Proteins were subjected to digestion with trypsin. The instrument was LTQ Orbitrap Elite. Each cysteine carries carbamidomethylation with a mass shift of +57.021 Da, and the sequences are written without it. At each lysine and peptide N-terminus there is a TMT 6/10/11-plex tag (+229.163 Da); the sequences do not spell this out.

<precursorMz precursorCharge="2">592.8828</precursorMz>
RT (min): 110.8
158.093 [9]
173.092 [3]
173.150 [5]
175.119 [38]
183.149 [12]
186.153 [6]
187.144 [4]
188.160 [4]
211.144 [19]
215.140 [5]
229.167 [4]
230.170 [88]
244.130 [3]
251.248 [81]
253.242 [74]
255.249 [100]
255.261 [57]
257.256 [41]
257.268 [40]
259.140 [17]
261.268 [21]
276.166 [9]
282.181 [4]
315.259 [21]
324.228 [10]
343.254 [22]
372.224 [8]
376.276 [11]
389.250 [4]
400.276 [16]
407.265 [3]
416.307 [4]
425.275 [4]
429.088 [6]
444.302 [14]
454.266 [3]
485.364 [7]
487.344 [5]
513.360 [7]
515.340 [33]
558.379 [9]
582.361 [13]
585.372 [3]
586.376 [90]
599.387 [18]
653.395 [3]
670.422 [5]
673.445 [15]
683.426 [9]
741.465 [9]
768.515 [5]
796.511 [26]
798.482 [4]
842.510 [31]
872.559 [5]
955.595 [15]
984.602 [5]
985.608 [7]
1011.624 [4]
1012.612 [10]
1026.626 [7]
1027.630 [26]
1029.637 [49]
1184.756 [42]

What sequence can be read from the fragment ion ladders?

The precursor ion (m/z 592.8828, charge 2+) has a neutral mass of 1183.751 Da.

The y series is read from the C-terminus and starts from water plus a proton (19.018):
y1 175.119: +156.101 = R
y2 276.166: +101.047 = T
y3 389.250: +113.084 = L/I
y5 599.387: +210.137 = a gap that could be L/I + P
y6 670.422: +71.035 = A
y7 741.465: +71.043 = A
y8 842.510: +101.045 = T
How far from the last y ion to MH+? 342.25 = L/I with the terminal +229.16

b ions: N-terminus first, starting mass one proton (1.007):
b1 343.254: +342.247 = L/I with the terminal +229.16
b2 444.302: +101.048 = T
b3 515.340: +71.038 = A
b4 586.376: +71.036 = A
b5 683.426: +97.050 = P
b6 796.511: +113.085 = L/I
The gap from the last b ion to the whole peptide (MH+, less water) is 370.24, which corresponds to a gap (residues unknown)

With a calculated mass of 1183.749 Da, LTAAPLLTR is the matched peptide. The ladders do not distinguish L from I.

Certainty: 99%
Ion assignments: 158.093 [y1-17], 175.119 [y1], 230.170 [intact tag], 244.130 [internal TAA], 259.140 [y2-17], 276.166 [y2], 282.181 [internal APL], 315.259 [a1], 324.228 [internal PLL], 343.254 [b1], 372.224 [y3-17], 389.250 [y3], 416.307 [a2], 425.275 [internal PLLT], 444.302 [b2], 487.344 [a3], 515.340 [b3], 558.379 [a4], 582.361 [y5-17], 586.376 [b4], 599.387 [y5], 653.395 [y6-17], 670.422 [y6], 683.426 [b5], 741.465 [y7], 768.515 [a6], 796.511 [b6], 842.510 [y8], 1184.756 [parent]